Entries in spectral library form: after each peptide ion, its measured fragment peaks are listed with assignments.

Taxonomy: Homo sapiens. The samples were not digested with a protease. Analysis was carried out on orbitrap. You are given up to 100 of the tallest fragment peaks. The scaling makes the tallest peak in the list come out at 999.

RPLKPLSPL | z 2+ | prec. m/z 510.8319
110.071 297
112.087 76 imm(R-NH3)
115.087 148
120.081 297
126.055 33
127.087 34
128.931 25
129.102 268
130.479 25
130.566 26
131.081 38
132.102 135 y1
136.076 219
141.102 76
143.118 40
155.516 27
157.097 476
157.108 116
159.092 30
160.440 30
167.081 58
169.097 70
169.134 29
173.128 74
183.149 256
185.092 288
188.303 31
194.399 31
195.114 32
201.123 84
203.081 99
211.144 107 y2-H2O
216.134 58
226.119 62
229.155 999 y2
235.119 42
237.135 53 b2-NH3
243.109 42
253.119 73
253.177 31
254.161 123 b2
295.141 77
296.700 112 b5^2+
297.131 35
297.162 79
298.176 90 y3-H2O
316.187 78 y3
322.173 38
331.165 120
339.245 101
339.687 39
340.566 40
367.245 78 b3
382.760 85
387.754 42 b7-H2O^2+
388.705 13
396.758 48 b7^2+
407.226 45
430.179 40
433.260 82
437.235 73
467.259 59
490.227 38
492.304 764
495.340 144 b4
518.780 38
534.052 41
574.265 45
583.291 47
592.318 43
592.393 53 b5
595.391 437
626.335 85
655.334 55
677.482 412 a6
678.348 63
680.348 79
705.362 71
705.479 129 b6
709.437 297
723.371 93
739.421 75
746.504 100
747.491 81
757.479 63
764.515 254 a7
765.434 61
766.389 52
774.499 434 b7-H2O
775.398 272
792.509 181 b7
818.449 55
820.466 180
836.450 62
837.494 423
863.451 78
906.466 249
1019.546 261
1038.349 68
1055.075 59
Confidence: 99%

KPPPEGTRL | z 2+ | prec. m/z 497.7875
110.071 71
111.092 25
115.087 16
116.071 27
120.081 30
126.055 62
127.087 15
129.102 268
130.086 15
132.102 50 y1
136.076 30
138.055 14
157.097 38
157.108 20
164.930 23
165.139 47
166.053 50
167.118 24 internal PP-CO
169.097 13
173.128 12
181.097 18
181.134 20
183.149 23
184.073 15
185.092 23
195.113 41 internal PP
199.108 56
203.081 15
208.145 32 b2-H2O
209.092 14
209.128 28 b2-NH3
219.135 30
223.166 31
226.155 58 b2
246.043 12
247.154 15
254.161 28
261.151 25
263.106 78
271.177 13 y2-NH3
293.100 142
303.696 21
309.155 25
328.672 57
349.192 25
377.198 27
383.204 16
392.707 16
393.236 13
420.240 16
421.281 14
440.734 12
441.749 80
446.272 73 y4
451.229 12
453.244 24
459.220 37
479.824 14
521.294 55
553.291 19
559.283 22
569.315 19
575.314 39 y5
596.304 13
606.379 40
621.308 24
622.313 52
634.379 58
655.341 17 y6-NH3
656.337 97
661.341 32
672.367 444 y6
679.353 15
685.347 15
687.359 18
689.338 24
689.379 14
705.367 81
708.380 14
715.354 40
719.465 51
726.389 24
733.360 38
742.420 13
747.378 16
747.462 22
751.413 17 y7-H2O
752.395 72 y7-NH3
769.420 999 y7
783.405 19
785.394 13
834.344 15
839.474 26
863.474 29 b8
865.464 21
866.474 260 y8
976.557 42
993.560 57
995.576 89
1113.619 15
Confidence: 99%